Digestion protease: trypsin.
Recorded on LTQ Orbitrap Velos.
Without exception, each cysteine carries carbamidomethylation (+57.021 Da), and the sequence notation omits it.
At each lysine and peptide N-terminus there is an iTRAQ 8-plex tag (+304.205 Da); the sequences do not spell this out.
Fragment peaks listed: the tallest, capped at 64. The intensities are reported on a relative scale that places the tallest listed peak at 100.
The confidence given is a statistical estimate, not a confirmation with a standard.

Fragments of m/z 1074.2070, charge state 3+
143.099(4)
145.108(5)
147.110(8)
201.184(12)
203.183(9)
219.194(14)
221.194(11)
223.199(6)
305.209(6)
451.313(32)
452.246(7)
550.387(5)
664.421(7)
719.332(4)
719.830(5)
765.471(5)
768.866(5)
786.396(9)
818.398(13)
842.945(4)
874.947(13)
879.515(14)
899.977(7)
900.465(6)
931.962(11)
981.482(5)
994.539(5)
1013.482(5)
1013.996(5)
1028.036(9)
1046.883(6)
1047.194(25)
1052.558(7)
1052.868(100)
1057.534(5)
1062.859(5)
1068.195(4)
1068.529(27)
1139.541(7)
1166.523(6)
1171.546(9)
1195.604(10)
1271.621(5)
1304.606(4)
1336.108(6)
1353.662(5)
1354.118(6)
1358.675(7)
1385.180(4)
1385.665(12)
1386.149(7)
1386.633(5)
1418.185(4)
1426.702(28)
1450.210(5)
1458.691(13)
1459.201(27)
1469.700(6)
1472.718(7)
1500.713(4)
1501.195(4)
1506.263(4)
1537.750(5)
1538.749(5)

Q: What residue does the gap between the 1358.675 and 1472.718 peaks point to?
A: They sit 114.043 apart, and that matches asparagine (N) (residue mass 114.043).

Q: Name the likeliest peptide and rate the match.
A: M[Oxidation]NLEENDRDVVINYSNDNTNVK
ID confidence: 0.99

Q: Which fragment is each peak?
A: 305.209 -> whole tag, 451.313 -> y1, 452.246 -> b1, 550.387 -> y2, 664.421 -> y3, 719.332 -> b9²⁺, 719.830 -> b9²⁺ isotope, 765.471 -> y4, 768.866 -> b10²⁺, 818.398 -> b11²⁺, 842.945 -> y12²⁺, 874.947 -> b12²⁺, 879.515 -> y5, 931.962 -> b13²⁺, 994.539 -> y6, 1013.482 -> b14²⁺, 1028.036 -> y15²⁺, 1052.868 -> precursor-CH4SO³⁺, 1068.195 -> precursor-H2O³⁺, 1068.529 -> precursor-NH3³⁺, 1166.523 -> b7, 1171.546 -> b17²⁺, 1195.604 -> y8, 1271.621 -> y19²⁺, 1304.606 -> b8-H2O, 1336.108 -> b20²⁺, 1358.675 -> y9, 1385.180 -> y21²⁺, 1385.665 -> b21²⁺, 1472.718 -> y10

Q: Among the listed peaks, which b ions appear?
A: b1, b7, b9, b10, b11, b12, b13, b14, b17, b20 and b21.

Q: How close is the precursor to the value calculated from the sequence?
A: The theoretical m/z is 1074.2049, which gives an error of +2.0 ppm.

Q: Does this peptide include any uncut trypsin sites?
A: 1 in total, after R8.

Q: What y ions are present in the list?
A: y1, y2, y3, y4, y5, y6, y8, y9, y10, y12, y15, y19 and y21.